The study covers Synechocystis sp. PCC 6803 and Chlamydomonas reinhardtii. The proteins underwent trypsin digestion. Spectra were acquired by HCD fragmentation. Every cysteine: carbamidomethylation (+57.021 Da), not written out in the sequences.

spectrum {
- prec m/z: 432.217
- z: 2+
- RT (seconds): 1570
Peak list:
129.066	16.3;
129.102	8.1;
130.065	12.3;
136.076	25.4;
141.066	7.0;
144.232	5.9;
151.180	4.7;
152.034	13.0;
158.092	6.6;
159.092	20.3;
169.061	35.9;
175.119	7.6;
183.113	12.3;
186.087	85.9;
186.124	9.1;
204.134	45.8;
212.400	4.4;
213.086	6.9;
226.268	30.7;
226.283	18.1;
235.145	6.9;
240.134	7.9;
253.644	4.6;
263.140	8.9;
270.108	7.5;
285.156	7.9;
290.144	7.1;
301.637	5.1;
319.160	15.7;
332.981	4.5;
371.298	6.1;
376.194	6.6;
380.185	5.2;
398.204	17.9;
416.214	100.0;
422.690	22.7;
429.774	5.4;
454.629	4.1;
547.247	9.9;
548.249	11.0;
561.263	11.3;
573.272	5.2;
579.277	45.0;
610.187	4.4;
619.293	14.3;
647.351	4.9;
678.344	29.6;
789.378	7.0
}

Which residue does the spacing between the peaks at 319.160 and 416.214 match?
With a residue mass of 97.053, proline (P) matches the gap of 97.054.

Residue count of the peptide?
Residues: 8.

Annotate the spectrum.
- y2+ +GK, 204.134
- y3+ +D, 319.160
- y4+ +P, 416.214
- y5+ +Y, 579.277
- y5++, 290.144
- y6+ +V, 678.344
- b2+ +GQ, 186.087
- b3+ +V, 285.156
- y1-H2O+, 129.102
- y2-H2O+, 186.124
- y4-H2O+, 398.204
- y5-H2O+, 561.263
- y7-NH3+, 789.378
- b2-NH3+, 169.061
- a2+, 158.092
- int PD, 213.086
- int VY-CO, 235.145
- int VY, 263.140
- int PDG, 270.108
- immonium Y, 136.076

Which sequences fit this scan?
- GQVYPDGK: 99%

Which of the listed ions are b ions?
b2 and b3.

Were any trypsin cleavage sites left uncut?
None were missed.

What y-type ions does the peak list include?
y2, y3, y4, y5 and y6.

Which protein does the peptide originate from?
Cytochrome f (petA, P23577, Chlamydomonas reinhardtii), residues 188 to 195.